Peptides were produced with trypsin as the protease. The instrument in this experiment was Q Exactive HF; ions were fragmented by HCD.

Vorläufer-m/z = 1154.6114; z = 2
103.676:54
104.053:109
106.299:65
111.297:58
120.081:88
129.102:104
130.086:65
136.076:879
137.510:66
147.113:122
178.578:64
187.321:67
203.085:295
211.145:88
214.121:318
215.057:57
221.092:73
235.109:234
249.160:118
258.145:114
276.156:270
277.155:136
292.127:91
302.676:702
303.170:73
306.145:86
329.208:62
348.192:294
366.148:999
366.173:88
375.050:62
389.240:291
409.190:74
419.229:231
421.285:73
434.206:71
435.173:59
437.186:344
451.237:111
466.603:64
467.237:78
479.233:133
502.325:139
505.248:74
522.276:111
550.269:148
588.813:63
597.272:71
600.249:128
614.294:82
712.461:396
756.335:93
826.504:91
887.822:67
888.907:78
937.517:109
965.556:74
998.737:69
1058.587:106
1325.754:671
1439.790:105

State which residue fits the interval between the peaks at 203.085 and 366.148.
A difference of 163.063 is observed; it matches tyrosine (Y), residue mass 163.063.

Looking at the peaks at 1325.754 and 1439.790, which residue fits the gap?
The gap amounts to 114.036; the matching residue is asparagine (N) at residue mass 114.043.

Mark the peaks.
147.113 [y1 +K], 276.156 [y2 +E], 389.240 [y3 +I], 502.325 [y4 +L], 712.461 [y6 +PL], 826.504 [y7 +N], 1058.587 [y9 +TM], 1325.754 [y12 +PGL], 1439.790 [y13 +N], 203.085 [b2 +MA], 366.148 [b3 +Y], 479.233 [b4 +I], 550.269 [b5 +A], 129.102 [y1-H2O], 130.086 [y1-NH3], 258.145 [y2-H2O], 451.237 [a4], 522.276 [a5], 211.145 [internal-PL], 221.092 [internal-YG], 235.109 [internal-AY], 249.160 [internal-YI-CO], 277.155 [internal-YI], 292.127 [internal-AYG], 348.192 [internal-AYI], 419.229 [internal-AYIA], 434.206 [internal-YGVN], 614.294 [internal-PGLTMN], 104.053 [immonium M], 136.076 [immonium Y]

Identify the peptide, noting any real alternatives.
MAYIAYGVNPGLTMNPLLIEK (99%)

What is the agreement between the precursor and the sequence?
We calculate m/z 1154.6076, so the error is +3.3 ppm.

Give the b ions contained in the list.
b2, b3, b4 and b5.